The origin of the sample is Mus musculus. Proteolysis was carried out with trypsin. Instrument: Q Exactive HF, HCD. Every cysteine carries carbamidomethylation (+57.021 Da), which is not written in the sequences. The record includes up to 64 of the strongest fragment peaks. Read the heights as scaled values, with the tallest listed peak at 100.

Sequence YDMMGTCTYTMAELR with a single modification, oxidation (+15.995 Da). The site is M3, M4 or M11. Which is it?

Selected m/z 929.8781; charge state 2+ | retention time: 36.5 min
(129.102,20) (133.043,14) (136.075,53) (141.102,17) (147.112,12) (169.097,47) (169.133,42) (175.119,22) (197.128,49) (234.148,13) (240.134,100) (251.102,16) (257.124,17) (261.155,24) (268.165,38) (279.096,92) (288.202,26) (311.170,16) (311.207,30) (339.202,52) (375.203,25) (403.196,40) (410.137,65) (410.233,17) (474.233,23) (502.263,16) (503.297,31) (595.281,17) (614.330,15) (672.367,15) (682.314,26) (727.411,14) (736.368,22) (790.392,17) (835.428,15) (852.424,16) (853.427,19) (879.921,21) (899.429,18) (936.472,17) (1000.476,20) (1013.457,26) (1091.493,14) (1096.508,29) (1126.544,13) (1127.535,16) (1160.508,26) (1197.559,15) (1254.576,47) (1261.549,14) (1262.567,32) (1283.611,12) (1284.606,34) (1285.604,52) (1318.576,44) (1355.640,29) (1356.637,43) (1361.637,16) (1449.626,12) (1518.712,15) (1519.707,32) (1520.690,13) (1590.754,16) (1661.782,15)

Assigned site M11: YDMMGTCTYTM[+15.9949]AELR. With the modification on M11 there is a fit to y6 at 736.368, y9 at 1160.508 and y11 at 1318.576; with it on M4 there is not. The assignment to M11 agrees with b3 at 410.137, y9 at 1160.508 and y11 at 1318.576, while the assignment to M3 does not.

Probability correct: 0.99
Fragment ions: 279.096 is b2; 410.137 is b3; 136.075 is imm(Y); 1254.576 is y11-CH4SO; 1318.576 is y11; 1096.508 is y9-CH4SO; 1160.508 is y9; 288.202 is y2; 175.119 is y1; 736.368 is y6; 1000.476 is y8; 899.429 is y7; 936.472 is y8-CH4SO; 251.102 is a2; 835.428 is y7-CH4SO; 672.367 is y6-CH4SO; 1197.559 is y10-CH4SO; 133.043 is imm(C(cam)); 1261.549 is y10; 1449.626 is y12